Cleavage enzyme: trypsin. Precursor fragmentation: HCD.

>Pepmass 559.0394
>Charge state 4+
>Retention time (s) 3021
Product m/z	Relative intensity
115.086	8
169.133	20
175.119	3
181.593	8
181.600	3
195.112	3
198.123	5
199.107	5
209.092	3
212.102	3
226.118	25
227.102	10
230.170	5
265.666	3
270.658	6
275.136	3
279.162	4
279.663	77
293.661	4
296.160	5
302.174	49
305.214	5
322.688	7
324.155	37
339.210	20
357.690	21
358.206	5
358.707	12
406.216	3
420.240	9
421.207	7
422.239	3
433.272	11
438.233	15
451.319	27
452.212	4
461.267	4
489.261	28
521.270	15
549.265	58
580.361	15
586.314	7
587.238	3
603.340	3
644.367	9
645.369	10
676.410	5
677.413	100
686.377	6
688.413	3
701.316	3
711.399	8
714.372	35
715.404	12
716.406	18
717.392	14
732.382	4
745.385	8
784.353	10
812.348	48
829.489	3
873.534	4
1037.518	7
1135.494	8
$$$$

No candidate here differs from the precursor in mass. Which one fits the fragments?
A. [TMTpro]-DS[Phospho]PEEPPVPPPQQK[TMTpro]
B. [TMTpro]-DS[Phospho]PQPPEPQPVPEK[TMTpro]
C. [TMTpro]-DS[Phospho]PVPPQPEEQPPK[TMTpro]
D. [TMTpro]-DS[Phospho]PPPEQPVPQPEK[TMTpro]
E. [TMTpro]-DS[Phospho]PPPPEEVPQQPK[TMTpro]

Best fit: B

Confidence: 99%
Annotation:
cleaved tag 305.214
internal-PPE 324.155
y3^2+ 339.210
b1 420.240
internal-PPEP 421.207
internal-PQPV 422.239
y1 451.319
internal-QPPE 452.212
b2-H3PO4 489.261
internal-PQPPE 549.265
y2 580.361
b3-H3PO4 586.314
b2 587.238
y3 677.413
y10^2+ 711.399
b4-H3PO4 714.372
a4 784.353
b4 812.348
y5 873.534
b7-H3PO4 1037.518
b7 1135.494